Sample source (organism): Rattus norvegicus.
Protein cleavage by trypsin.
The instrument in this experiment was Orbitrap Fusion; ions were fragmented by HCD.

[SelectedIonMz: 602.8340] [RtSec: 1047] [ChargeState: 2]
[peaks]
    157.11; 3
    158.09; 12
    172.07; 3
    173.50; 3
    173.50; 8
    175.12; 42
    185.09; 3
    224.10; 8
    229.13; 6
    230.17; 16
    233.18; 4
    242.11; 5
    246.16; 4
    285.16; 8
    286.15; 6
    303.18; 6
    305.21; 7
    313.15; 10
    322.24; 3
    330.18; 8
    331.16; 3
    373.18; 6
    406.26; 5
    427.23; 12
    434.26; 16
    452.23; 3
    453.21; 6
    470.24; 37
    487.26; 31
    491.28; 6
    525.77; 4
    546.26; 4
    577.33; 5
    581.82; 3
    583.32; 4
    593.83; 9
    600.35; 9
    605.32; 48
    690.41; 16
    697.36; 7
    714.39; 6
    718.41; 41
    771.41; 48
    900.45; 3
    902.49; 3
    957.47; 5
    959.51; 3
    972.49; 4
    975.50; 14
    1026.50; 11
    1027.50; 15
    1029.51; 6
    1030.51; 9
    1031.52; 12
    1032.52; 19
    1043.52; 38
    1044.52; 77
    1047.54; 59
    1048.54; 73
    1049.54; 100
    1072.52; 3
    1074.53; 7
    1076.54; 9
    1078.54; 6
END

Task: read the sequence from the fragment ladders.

In neutral form, the 2+ precursor at m/z 602.8340 has a mass of 1203.653 Da.

The y series is read from the C-terminus and starts from water plus a proton (19.018):
y1 175.12: +156.10 = R
y2 246.16: +71.04 = A
y3 303.18: +57.02 = G
y5 487.26: +184.08 = a gap that could be P + S
y6 600.35: +113.09 = L/I
y7 714.39: +114.04 = N
y8 771.41: +57.02 = G
From the end of the y ladder to the whole peptide (MH+): 433.25 = E with the terminal +304.21

b series, read from the N-terminus, starting from a proton (1.007):
b1 434.26: +433.25 = E with the terminal +304.21
b2 491.28: +57.02 = G
b3 605.32: +114.04 = N
b4 718.41: +113.09 = L/I
b6 902.49: +184.08 = a gap that could be P + S
b7 959.51: +57.02 = G
Gap between the last b ion and the whole peptide (MH+, less water): 227.14 = a gap that could be A + R, or L/I + N, or Q + V

Putting the steps together: [TMTpro]-EGNL(184.08 Da)GAR. This is not a full sequence. L is written for L/I.

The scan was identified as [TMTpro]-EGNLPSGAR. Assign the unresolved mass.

Gap 184.08 -> PS (184.085)
The peptide's calculated mass is 1203.653 Da.

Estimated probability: 0.99
Peaks accounted for:
157.11 y1-H2O
158.09 y1-NH3
175.12 y1
224.10 PSG-H2O internal
229.13 y2-NH3
242.11 PSG internal
246.16 y2
285.16 GNL internal
286.15 y3-NH3
303.18 y3
305.21 cleaved tag
313.15 PSGA internal
373.18 y4-NH3
406.26 a1
434.26 b1
470.24 y5-NH3
487.26 y5
491.28 b2
577.33 a3
583.32 y6-NH3
593.83 prec-H2O++
600.35 y6
605.32 b3
690.41 a4
697.36 y7-NH3
714.39 y7
718.41 b4
771.41 y8
902.49 b6
959.51 b7